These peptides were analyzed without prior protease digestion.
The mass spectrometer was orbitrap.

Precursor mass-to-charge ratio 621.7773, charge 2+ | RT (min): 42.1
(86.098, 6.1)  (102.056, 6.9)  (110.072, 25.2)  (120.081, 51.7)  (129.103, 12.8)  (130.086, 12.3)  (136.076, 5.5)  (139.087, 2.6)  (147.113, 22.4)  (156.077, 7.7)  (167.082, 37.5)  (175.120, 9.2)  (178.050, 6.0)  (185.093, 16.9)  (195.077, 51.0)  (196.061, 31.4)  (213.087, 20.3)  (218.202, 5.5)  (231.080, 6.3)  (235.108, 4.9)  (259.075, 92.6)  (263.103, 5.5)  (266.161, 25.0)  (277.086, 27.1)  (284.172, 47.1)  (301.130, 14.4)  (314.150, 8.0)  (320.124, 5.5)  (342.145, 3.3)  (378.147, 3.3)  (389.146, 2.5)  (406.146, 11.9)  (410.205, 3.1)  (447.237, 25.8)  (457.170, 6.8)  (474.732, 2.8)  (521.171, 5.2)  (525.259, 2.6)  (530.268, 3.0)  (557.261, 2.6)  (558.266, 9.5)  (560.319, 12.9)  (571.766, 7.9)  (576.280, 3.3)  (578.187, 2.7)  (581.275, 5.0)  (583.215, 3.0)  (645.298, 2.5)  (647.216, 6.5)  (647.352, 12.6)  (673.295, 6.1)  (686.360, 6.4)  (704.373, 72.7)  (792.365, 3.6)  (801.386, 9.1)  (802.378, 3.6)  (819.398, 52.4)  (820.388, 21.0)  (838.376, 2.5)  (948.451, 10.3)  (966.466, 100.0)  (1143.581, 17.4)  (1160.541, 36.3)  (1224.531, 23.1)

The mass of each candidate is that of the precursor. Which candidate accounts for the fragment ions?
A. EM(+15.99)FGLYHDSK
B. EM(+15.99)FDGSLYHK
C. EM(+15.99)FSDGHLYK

Best fit: B

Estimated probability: 0.99
Marked peaks: imm L/I (86.098) | a_1 (102.056) | imm H (110.072) | imm F (120.081) | y_1-H2O (129.103) | y_1-NH3 (130.086) | imm Y (136.076) | y_1 (147.113) | b_2-CH4SO (213.087) | internal FD-CO (235.108) | b_2-H2O (259.075) | internal FD (263.103) | y_2-H2O (266.161) | b_2 (277.086) | y_2 (284.172) | internal YH (301.130) | internal FDG (320.124) | b_3-H2O (406.146) | y_7^2 (410.205) | y_3 (447.237) | y_8-H2O^2 (474.732) | b_4-H2O (521.171) | y_9-CH4SO^2 (525.259) | y_9^2 (557.261) | y_4 (560.319) | b_5-H2O (578.187) | y_5 (647.352) | y_6-H2O (686.360) | y_6 (704.373) | y_7-H2O (801.386) | y_7-NH3 (802.378) | y_7 (819.398) | y_8-H2O (948.451) | y_8 (966.466)